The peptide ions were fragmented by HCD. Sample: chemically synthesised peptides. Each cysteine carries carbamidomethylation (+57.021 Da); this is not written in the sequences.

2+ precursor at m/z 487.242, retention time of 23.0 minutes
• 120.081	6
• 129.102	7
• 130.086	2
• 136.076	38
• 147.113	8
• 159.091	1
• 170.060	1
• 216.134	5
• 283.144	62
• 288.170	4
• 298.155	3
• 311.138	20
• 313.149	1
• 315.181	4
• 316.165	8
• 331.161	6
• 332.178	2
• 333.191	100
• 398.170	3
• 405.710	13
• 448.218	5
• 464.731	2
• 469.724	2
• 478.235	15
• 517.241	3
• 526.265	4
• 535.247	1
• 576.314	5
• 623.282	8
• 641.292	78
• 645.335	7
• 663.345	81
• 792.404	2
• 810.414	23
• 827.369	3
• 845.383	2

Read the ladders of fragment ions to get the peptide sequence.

Converting the precursor at m/z 487.242 (2+) to neutral mass gives 972.469 Da.

y series from the C-terminal end, starting value H2O + H+ (19.018):
y1 147.113: +128.095 = K
y2 333.191: +186.078 = W
y3 448.218: +115.027 = D
y4 576.314: +128.096 = K
y5 663.345: +87.031 = S
y6 810.414: +147.069 = F
How far from the last y ion to MH+? 163.06 = Y

We read the b series from the N-terminus, starting from a proton (1.007):
b2 311.138: +310.131 = a gap that could be F + Y
b3 398.170: +87.032 = S
b4 526.265: +128.095 = K
b5 641.292: +115.027 = D
b6 827.369: +186.077 = W
Last b -> MH+ - H2O (whole peptide): 128.10 = K

Assigned peptide YFSKDWK, theoretical mass 972.471 Da.

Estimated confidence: 0.99
Ions assigned: {"120.08": "immonium F", "129.10": "y1-H2O", "130.09": "y1-NH3", "136.08": "immonium Y", "147.11": "y1", "159.09": "immonium W", "216.13": "int. SK", "283.14": "a2", "311.14": "b2", "313.15": "int. SKD-H2O", "315.18": "y2-H2O", "316.17": "y2-NH3", "331.16": "int. SKD", "332.18": "y5^2+", "333.19": "y2", "398.17": "b3", "405.71": "y6^2+", "448.22": "y3", "478.24": "precursor-H2O^2+", "517.24": "int. SKDW", "526.27": "b4", "576.31": "y4", "623.28": "b5-H2O", "641.29": "b5", "645.34": "y5-H2O", "663.35": "y5", "792.40": "y6-H2O", "810.41": "y6", "827.37": "b6"}